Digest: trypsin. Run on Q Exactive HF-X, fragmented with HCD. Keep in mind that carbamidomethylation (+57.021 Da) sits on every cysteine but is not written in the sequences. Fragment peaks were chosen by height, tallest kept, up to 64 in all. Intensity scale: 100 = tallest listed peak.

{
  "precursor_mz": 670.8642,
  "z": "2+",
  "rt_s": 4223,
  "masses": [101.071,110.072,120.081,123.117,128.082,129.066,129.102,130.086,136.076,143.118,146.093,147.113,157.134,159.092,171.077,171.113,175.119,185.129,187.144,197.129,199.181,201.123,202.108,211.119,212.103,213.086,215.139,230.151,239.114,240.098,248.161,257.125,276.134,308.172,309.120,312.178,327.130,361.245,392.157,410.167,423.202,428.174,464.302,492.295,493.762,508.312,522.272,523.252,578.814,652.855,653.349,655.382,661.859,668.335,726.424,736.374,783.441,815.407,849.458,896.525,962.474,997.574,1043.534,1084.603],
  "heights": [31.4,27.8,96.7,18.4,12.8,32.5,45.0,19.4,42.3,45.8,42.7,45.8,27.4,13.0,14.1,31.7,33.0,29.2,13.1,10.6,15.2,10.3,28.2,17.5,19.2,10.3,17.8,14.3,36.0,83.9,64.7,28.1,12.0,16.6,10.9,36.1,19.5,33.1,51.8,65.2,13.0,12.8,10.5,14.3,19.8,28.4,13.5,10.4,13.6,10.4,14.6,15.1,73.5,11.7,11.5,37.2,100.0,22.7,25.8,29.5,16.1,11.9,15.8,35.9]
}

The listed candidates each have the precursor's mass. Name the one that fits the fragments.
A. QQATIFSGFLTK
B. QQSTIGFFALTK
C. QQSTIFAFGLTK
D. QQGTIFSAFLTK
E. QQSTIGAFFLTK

E.

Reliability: 99%
Matched peaks: y1+ = 147.11; y2+ = 248.16; y3+ = 361.25; y4+ = 508.31; y5+ = 655.38; y6+ = 726.42; y7+ = 783.44; y8+ = 896.53; y9+ = 997.57; y10+ = 1084.60; b2+ = 257.13; y1-H2O+ = 129.10; y1-NH3+ = 130.09; y2-H2O+ = 230.15; b2-H2O+ = 239.11; b2-NH3+ = 240.10; b3-NH3+ = 327.13; b4-NH3+ = 428.17; b7-H2O+ = 668.34; b8-H2O+ = 815.41; b9-H2O+ = 962.47; a1+ = 101.07; precursor-H2O++ = 661.86; int. GA = 129.07; int. IG-CO = 143.12; int. IG = 171.11; int. TI-CO = 187.14; int. TI-H2O = 197.13; int. TI = 215.14; int. GAF = 276.13; int. GAFF = 423.20; F immonium = 120.08